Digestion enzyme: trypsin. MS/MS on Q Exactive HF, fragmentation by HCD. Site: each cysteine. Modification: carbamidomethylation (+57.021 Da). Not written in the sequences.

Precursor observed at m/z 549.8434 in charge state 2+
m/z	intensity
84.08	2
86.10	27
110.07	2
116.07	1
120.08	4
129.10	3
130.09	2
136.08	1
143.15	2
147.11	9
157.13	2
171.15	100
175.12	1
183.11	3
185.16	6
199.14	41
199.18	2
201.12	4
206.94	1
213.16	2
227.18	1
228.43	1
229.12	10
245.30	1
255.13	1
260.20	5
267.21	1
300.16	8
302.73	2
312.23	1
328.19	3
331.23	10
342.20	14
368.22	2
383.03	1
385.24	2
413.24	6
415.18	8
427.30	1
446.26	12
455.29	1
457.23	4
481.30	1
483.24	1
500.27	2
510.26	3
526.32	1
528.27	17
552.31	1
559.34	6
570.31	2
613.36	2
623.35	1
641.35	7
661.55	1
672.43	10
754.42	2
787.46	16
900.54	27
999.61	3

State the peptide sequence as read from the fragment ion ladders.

Precursor neutral mass is 1097.672 Da (m/z 549.8434, charge state 2+).

The y ladder begins at 19.018 (water plus a proton) and is read from the C-terminus:
y1 147.11: +128.09 = K
y2 260.20: +113.09 = L/I
y3 331.23: +71.03 = A
y4 446.26: +115.03 = D
y5 559.34: +113.08 = L/I
y6 672.43: +113.09 = L/I
y7 787.46: +115.03 = D
y8 900.54: +113.08 = L/I
y9 999.61: +99.07 = V
Delta mass, final y ion to intact peptide (MH+): 99.07 = V

Reading the b ions from the N-terminus, with a proton (1.007) as the start:
b2 199.14: +198.13 = a gap consistent with V + V
b3 312.23: +113.09 = L/I

The matched peptide is VVLDLIDAIK, calculated mass 1097.670 Da. These steps cannot tell L from I.

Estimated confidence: confident, 99%
Fragment ions:
- 171.15: a2
- 199.14: b2
- 900.54: y8
- 86.10: imm(L/I)
- 787.46: y7
- 342.20: int. LDL
- 446.26: y4
- 672.43: y6
- 331.23: y3
- 229.12: int. LD
- 147.11: y1
- 300.16: int. IDA
- 413.24: int. LIDA
- 185.16: int. VL-CO
- 559.34: y5
- 260.20: y2
- 201.12: int. LD-CO
- 457.23: int. DLID
- 999.61: y9
- 129.10: y1-H2O
- 328.19: int. VLD
- 130.09: y1-NH3
- 213.16: int. VL
- 84.08: imm(K-NH3)
- 227.18: int. LI
- 312.23: b3
- 455.29: int. LDLI